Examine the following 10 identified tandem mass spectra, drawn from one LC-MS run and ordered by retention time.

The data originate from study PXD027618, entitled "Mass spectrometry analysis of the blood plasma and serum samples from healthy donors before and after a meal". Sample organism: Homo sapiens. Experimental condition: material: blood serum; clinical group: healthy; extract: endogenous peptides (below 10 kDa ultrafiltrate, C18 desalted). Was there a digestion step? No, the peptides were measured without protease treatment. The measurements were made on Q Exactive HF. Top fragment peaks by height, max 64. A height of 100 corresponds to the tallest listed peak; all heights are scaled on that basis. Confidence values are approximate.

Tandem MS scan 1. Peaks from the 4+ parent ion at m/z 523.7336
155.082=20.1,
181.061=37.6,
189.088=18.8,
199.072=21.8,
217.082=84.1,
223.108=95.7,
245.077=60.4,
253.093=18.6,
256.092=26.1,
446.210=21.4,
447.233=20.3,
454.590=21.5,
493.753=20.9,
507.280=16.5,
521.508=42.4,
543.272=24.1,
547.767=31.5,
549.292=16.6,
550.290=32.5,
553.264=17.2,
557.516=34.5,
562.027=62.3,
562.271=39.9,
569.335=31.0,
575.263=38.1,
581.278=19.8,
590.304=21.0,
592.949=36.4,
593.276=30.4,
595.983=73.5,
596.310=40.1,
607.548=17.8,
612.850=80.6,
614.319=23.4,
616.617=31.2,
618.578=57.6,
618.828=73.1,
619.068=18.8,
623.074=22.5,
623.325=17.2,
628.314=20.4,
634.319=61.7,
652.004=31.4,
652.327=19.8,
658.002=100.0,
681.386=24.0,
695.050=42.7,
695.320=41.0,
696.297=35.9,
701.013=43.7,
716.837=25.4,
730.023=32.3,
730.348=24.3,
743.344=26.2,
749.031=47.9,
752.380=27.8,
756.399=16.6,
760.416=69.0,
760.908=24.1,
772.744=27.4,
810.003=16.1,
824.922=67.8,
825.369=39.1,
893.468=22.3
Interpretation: DEAGSEADHEGTHSTKRGHA (confidence 90%)
Protein: Fibrinogen alpha chain (FGA, P02671) | Species: Homo sapiens
Fragment assignments:
ion	m/z
a2	217.082
b2	245.077
y18^3	616.617
y14-18^2	743.344
y13^2	716.837
y8	893.468
y8^2	447.233

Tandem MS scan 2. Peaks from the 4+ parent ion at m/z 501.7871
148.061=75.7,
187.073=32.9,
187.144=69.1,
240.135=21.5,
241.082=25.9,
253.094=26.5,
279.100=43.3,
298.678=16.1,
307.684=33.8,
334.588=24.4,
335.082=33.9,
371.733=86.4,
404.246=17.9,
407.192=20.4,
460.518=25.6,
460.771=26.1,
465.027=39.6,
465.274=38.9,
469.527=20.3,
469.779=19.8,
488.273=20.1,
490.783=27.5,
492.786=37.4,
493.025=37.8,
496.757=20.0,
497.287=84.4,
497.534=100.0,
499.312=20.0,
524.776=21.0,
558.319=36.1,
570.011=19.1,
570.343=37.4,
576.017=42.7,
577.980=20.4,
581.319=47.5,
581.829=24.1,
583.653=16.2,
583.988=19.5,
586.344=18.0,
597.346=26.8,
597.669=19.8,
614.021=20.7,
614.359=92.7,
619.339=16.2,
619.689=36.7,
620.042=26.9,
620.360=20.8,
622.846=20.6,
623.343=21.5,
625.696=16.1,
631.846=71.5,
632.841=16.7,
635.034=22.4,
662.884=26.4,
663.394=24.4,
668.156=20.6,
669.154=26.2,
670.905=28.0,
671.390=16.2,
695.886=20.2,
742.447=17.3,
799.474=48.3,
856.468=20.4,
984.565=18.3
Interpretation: TLRKDKTLLRDEKKME (confidence 99%)
Protein: Talin-1 (TLN1, Q9Y490) | Species: Homo sapiens
Fragment assignments:
ion	m/z
parent-17^4	497.534
b5	614.359
b6^2	371.733
parent-18^4	497.287
y1	148.061
y10^2	631.846
a2	187.144
b13^2	799.474
y9^2	581.319
y2	279.100
b14^3	576.017
b15^3	619.689
b5^2	307.684
b11^2	670.905
y14^3	597.346
y15^3	635.034
y10-18^2 iso1	623.343
y8^2	524.776
y10-18^2	622.846
y3	407.192
y11^2	695.886
b6	742.447
b5-18^2	298.678

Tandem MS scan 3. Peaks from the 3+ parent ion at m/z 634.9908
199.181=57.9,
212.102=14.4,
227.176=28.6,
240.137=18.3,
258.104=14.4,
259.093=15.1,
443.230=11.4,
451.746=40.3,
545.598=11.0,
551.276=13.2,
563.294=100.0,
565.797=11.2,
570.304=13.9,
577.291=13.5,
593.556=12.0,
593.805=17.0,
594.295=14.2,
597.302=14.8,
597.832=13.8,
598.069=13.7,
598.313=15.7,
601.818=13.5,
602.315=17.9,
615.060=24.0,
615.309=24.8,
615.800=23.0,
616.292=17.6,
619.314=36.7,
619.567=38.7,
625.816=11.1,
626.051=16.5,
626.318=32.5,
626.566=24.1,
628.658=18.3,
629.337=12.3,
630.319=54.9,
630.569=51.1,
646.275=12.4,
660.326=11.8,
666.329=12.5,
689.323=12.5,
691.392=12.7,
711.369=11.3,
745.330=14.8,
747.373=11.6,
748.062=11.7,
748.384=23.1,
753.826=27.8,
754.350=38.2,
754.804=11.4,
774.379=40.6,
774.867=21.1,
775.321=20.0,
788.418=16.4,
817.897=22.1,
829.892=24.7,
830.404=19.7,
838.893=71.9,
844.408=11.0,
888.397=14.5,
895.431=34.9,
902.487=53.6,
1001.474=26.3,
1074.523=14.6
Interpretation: ILESEEKGDPNKPSGFR (confidence 99%)
Protein: PDZ and LIM domain protein 1 (PDLIM1, O00151) | Species: Homo sapiens
Fragment assignments:
ion	m/z
y5	563.294
y15^2	838.893
a2	199.181
y8	902.487
y14^2	774.379
y8^2	451.746
y16^2	895.431
b2	227.176
b9	1001.474
y15-18^2	829.892
y11^2 iso1	602.315
y7-17	788.418
y10	1074.523
y11^2	601.818
y6	691.392
y12^2	666.329
y8-17^2	443.230

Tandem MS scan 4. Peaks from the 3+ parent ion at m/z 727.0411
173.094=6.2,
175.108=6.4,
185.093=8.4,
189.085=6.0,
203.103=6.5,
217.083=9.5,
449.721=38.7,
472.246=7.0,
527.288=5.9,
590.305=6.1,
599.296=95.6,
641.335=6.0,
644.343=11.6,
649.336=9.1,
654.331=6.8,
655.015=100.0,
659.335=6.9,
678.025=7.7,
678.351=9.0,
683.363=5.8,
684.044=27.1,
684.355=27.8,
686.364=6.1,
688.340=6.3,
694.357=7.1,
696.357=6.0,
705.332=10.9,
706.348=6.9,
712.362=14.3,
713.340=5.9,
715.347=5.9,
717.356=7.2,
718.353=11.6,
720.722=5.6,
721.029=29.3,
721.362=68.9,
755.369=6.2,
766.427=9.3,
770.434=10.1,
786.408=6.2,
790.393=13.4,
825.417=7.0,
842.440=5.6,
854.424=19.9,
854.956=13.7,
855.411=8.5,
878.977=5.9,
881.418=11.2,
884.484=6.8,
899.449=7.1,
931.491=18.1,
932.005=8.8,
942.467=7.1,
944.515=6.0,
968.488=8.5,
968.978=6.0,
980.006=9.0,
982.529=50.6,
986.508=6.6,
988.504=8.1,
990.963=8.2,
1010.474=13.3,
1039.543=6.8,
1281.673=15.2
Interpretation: SEVRKAVPDAVESRYSRTE (confidence 90%)
Protein: Platelet endothelial cell adhesion molecule (PECAM1, P16284) | Species: Homo sapiens
Fragment assignments:
ion	m/z
y17^3	655.015
y10^2	599.296
parent-17^3	721.362
b9	982.529
y7^2	449.721
parent-18^3	721.029
y15^2	854.424
b12	1281.673
y14^2	790.393
y7-17	881.418
y12^2	705.332
b2	217.083
b4	472.246
a2	189.085
b12^2	641.335
b10^2	527.288

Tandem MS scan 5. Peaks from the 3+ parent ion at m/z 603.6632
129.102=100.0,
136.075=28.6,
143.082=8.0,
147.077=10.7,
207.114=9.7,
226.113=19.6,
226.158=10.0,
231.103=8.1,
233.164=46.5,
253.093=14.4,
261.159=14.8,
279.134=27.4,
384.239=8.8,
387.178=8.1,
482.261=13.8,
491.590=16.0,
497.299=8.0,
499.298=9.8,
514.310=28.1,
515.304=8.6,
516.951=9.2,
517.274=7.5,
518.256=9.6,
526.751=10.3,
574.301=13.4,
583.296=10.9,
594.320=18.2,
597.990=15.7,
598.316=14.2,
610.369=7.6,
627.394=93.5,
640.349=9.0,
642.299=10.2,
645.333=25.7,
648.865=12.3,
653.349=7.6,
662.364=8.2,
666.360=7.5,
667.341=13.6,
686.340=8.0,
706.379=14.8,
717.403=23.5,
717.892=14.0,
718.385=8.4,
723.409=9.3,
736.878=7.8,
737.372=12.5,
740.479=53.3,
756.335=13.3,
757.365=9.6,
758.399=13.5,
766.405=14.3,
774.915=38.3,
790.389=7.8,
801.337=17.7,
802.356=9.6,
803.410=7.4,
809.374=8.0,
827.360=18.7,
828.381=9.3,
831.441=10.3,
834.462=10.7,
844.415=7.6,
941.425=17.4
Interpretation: FLDHENANKILNRPK (confidence 99%)
Protein: Coagulation factor IX (F9, P00740) | Species: Homo sapiens
Fragment assignments:
ion	m/z
y1-18	129.102
y5	627.394
y6	740.479
a2	233.164
y13^2	774.915
y4	514.310
y12^2	717.403
b7	827.360
b8	941.425
parent-17^3	597.990
b2	261.159
int DH	253.093
y13-17^2	766.405
b6	756.335
y11^2	648.865
b10-17^2	583.296
b9-17^2	526.751
b5	642.299
y13^3	516.951
y11-17^2	640.349
int LNR	384.239
y5-17	610.369

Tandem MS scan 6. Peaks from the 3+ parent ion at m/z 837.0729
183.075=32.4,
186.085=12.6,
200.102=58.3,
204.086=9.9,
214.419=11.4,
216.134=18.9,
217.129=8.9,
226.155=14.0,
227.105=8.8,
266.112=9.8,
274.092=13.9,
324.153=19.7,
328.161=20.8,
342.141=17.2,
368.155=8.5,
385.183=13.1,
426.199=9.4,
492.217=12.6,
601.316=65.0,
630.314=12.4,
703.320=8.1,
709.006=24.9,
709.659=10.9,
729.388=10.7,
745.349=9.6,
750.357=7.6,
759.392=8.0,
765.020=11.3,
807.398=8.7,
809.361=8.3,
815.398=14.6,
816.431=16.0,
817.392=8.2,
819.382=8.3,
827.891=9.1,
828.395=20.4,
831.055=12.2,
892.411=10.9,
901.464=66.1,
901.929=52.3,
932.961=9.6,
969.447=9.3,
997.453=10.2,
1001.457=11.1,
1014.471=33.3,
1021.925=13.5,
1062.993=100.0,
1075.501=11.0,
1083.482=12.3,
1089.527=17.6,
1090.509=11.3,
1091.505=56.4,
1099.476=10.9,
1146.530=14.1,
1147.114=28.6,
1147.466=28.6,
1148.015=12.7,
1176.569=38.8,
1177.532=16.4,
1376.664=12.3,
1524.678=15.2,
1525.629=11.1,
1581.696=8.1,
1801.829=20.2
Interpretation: AQQGPPEPAQESLSGSESKPKDEL (confidence 90%)
Protein: Prolyl 3-hydroxylase 1 (P3H1, Q32P28) | Species: Homo sapiens
Fragment assignments:
ion	m/z
y5	601.316
b2	200.102
y11	1176.569
b2-17	183.075
b3	328.161
int PPE	324.153
y10	1089.527
y7	816.431
y22-18^2	1146.530
b4	385.183
y13	1376.664
parent-18^3	831.055
int EPAQ	426.199
b4-17	368.155
y15^2	817.392

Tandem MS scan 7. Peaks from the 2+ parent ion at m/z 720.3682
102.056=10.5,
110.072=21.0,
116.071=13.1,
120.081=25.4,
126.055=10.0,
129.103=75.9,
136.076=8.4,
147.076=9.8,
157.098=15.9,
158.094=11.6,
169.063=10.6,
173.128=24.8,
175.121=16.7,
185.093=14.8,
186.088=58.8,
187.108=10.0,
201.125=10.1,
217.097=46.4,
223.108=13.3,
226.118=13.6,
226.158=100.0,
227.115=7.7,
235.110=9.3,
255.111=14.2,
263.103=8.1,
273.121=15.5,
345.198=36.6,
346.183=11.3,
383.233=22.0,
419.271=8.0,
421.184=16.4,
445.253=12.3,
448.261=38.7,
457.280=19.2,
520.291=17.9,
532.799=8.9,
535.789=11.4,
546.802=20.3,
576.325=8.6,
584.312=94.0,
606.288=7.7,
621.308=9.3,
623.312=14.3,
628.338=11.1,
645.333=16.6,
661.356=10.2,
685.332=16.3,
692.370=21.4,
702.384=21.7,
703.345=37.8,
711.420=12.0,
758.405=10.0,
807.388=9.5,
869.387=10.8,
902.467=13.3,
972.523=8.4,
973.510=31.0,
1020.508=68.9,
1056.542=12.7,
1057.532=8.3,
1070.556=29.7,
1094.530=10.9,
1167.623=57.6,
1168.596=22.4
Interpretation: NASPPAGPSNVPKFG (confidence 99%)
Protein: FYN-binding protein 1 (FYB1, O15117) | Species: Homo sapiens
Fragment assignments:
ion	m/z
y12^2	584.312
b2	186.088
y12	1167.623
y4	448.261
y10	973.510
y11	1070.556
imm. F	120.081
b3	273.121
b3-18	255.111
int PAG	226.118
y2	223.108
y9	902.467
a2	158.094
y11^2	535.789
b2-17	169.063
y6	661.356

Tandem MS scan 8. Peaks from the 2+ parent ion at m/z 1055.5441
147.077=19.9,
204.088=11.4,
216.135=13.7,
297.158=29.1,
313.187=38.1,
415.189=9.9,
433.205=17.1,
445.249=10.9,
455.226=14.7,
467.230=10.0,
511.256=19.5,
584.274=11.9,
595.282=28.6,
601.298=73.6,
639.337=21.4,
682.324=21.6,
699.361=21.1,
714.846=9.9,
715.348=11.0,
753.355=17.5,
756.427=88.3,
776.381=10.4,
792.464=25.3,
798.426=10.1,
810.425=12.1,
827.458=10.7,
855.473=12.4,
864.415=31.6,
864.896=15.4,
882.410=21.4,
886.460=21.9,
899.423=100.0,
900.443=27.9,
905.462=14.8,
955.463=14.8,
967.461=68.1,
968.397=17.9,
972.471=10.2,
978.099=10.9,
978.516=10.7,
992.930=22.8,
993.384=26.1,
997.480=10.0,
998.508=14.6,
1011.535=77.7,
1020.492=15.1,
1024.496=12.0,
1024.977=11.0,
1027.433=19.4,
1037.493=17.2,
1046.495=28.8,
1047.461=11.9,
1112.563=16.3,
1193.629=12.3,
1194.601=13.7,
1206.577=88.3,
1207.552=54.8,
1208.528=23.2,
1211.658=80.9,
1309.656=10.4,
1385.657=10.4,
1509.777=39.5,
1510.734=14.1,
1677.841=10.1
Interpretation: SLPSKPSSTLNVPSNPAQSAQ (confidence 90%)
Protein: Protein kinase C and casein kinase substrate in neurons protein 2 (PACSIN2, Q9UNF0) | Species: Homo sapiens
Fragment assignments:
ion	m/z
y9	899.423
b12	1211.658
y6	601.298
b15	1509.777
int PSK	313.187
int PAQ	297.158
int PSNPAQ	595.282
y9-17	882.410
y1	147.077
y4	433.205
int PAQSA	455.226
y10	998.508
b12-18	1193.629
y6-17	584.274
y7	715.348
y13-17	1309.656
int PSNPA	467.230
y4-18	415.189

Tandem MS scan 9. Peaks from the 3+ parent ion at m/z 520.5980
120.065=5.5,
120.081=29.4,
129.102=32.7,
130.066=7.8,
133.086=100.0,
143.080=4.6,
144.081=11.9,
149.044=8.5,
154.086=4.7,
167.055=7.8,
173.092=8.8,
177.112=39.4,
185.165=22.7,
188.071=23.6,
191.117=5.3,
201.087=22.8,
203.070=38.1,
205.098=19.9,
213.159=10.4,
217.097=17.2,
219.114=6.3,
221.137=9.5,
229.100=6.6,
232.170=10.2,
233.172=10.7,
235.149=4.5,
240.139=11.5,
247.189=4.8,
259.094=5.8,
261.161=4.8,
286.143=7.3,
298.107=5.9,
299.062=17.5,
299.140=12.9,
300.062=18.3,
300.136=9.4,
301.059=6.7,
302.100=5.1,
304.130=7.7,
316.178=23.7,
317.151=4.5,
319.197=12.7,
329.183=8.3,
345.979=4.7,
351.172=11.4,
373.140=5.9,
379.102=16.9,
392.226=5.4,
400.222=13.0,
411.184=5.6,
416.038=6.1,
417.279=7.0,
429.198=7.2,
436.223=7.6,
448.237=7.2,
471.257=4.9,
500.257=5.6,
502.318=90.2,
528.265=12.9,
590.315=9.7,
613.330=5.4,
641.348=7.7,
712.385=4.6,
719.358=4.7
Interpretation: LVEGEIAEEAAEKAT (confidence 90%)
Protein: Caveolae-associated protein 2 (CAVIN2, O95810) | Species: Homo sapiens
Fragment assignments:
ion	m/z
a2	185.165
b5	528.265
y3	319.197
y7-18^2	351.172
b2	213.159
y6	590.315
y2-18	173.092
b6	641.348
y4	448.237
y1	120.065
y7	719.358
b7	712.385

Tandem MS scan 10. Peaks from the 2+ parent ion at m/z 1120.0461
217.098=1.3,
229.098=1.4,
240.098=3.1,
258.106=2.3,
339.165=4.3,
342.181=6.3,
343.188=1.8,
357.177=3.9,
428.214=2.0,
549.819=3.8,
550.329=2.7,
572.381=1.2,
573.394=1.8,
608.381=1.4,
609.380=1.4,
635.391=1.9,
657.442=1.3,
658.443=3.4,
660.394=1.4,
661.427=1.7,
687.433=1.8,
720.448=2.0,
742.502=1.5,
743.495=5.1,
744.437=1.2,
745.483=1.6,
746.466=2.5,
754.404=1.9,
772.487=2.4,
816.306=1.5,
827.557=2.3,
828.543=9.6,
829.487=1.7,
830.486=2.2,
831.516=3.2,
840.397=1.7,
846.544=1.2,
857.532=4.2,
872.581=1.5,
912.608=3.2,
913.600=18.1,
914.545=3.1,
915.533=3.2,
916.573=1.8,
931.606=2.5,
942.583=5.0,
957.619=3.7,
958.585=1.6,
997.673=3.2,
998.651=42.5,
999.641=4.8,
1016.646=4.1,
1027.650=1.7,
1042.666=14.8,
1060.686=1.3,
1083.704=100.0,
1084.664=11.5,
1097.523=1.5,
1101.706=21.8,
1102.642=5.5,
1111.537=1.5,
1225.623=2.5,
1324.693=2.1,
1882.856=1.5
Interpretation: (ac)-AGSVADSDAVVKLDDGHLNNSL (confidence 90%)
Protein: Galectin-related protein (LGALSL, Q3ZCW2) | Species: Homo sapiens
Fragment assignments:
ion	m/z
b4-18	339.165
b4	357.177
b3-18	240.098
y11	1225.623
b3	258.106
y12	1324.693
b5	428.214
b17^2	840.397
y10	1097.523
parent-17^2	1111.537